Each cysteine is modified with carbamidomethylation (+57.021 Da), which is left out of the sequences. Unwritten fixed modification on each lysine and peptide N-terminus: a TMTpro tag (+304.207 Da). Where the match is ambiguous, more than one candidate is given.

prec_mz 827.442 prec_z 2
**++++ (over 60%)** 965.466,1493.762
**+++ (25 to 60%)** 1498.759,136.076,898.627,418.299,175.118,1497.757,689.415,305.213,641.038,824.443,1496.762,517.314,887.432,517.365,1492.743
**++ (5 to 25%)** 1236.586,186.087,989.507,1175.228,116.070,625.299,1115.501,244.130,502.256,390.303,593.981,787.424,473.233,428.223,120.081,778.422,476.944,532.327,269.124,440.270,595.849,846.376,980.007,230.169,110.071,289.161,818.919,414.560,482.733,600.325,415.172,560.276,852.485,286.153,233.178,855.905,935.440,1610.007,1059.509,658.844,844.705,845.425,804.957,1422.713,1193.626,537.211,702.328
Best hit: IVGDYQQLEER (confident)
Chemical formula: C66[13C]7H117N17[15N]2O24
Matched intensity: 28%
Backbone bonds with an ion: 5 of 10
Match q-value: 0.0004
Organism: Homo sapiens
Neutral mass: 1652.869 Da
Explained peaks:
| m/z | ion |
|---|---|
| 136.076 | Y immonium |
| 175.118 | y1 |
| 286.153 | y2-H2O |
| 305.213 | tag ion |
| 390.303 | a1 |
| 418.299 | b1 |
| 517.365 | b2 |
| 689.415 | b4 |
| 818.919 | precursor-NH3(2+) |
| 852.485 | b5 |
| 965.466 | y7 |
| 1236.586 | y10 |

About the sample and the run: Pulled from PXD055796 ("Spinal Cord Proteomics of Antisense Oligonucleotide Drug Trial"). Sample source (organism): Homo sapiens. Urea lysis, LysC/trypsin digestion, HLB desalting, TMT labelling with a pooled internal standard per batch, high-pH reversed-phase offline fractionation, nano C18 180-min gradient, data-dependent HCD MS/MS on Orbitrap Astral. Experimental condition: run type: fraction series; material: spinal cord tissue; extract: high-pH reversed-phase peptide fraction; fraction: 55. The digestion used trypsin. Mass spectrometer: Orbitrap Astral. Fragmentation method: HCD.